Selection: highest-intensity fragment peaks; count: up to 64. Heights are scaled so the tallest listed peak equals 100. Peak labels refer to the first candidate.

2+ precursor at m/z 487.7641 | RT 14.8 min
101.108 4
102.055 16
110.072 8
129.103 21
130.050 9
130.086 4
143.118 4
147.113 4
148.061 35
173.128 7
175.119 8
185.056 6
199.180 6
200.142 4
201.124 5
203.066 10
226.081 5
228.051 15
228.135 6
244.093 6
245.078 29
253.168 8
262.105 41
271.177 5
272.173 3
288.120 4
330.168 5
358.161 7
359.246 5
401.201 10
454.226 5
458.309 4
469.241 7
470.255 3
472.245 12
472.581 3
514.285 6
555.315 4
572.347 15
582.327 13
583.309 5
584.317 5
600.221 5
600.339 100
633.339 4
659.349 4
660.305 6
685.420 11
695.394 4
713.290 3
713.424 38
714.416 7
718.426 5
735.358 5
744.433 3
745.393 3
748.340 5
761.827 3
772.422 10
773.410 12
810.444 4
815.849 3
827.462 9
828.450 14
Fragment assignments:
  101.108 a1
  102.055 imm(E)
  130.050 y1-18
  148.061 y1
  200.142 b2
  228.135 int. IN
  244.093 y2-18
  245.078 y2-17
  253.168 b3-18
  262.105 y2
  271.177 b3
  288.120 int. ASE
  330.168 int. SEL
  358.161 y3-17
  469.241 b5-18
  572.347 a6
  582.327 b6-18
  583.309 b6-17
  600.339 b6
  713.424 b7
  810.444 b8-17
  827.462 b8
Peptide: KAASELINE, 99%
Elemental formula: C41H71N11O16
Precursor mass error: +5.8 ppm
Explained intensity: 58%
Cleavages seen: 5 of 8
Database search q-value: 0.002
Precursor neutral mass: 973.514 Da
Cleavage: one end was not made by the enzyme
Order taken from the database: K1-A2, S4-L6

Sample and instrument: The sample under study is from Desulfofundulus sp. TPOSR. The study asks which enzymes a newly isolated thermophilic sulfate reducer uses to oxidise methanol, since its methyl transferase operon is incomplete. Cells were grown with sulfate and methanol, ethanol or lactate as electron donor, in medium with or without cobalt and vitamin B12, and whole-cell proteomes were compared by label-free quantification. Experimental condition: strain: TPOSR (DSM 110707); genome: GCF_011393055.1; material: cells; treatment: methanol (20 mM) as electron donor; time: mid-exponential phase. Enzymatic digestion was performed using trypsin. Run on Orbitrap Exploris 480, fragmented with HCD.